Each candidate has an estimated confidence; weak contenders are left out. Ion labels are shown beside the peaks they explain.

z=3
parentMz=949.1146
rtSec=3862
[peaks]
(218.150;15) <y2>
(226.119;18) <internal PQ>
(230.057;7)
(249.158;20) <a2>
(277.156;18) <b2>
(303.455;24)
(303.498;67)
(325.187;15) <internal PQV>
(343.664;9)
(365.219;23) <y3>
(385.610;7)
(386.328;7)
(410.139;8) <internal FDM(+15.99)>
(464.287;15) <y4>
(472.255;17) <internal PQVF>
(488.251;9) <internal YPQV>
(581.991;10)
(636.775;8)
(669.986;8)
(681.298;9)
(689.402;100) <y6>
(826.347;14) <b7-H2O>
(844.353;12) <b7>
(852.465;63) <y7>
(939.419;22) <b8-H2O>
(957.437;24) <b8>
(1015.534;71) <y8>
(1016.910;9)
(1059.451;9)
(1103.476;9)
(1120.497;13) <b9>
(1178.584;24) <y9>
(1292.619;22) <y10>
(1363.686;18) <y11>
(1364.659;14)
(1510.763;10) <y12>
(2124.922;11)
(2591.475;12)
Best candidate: LYFDM(+15.99)GTLYQSFANYYYPQVFAK
Reliability: almost certain, 99%
Error: +2.6 ppm
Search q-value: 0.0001
Precursor neutral mass: 2844.322 Da

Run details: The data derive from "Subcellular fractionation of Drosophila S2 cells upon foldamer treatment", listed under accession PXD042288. Source organism: Drosophila melanogaster. Recorded for this sample: material: cultured cells; medium: Schneider's Drosophila medium; time: 48 h. Cleavage enzyme: trypsin. The mass spectrometer used was Q Exactive HF, with HCD as the fragmentation method.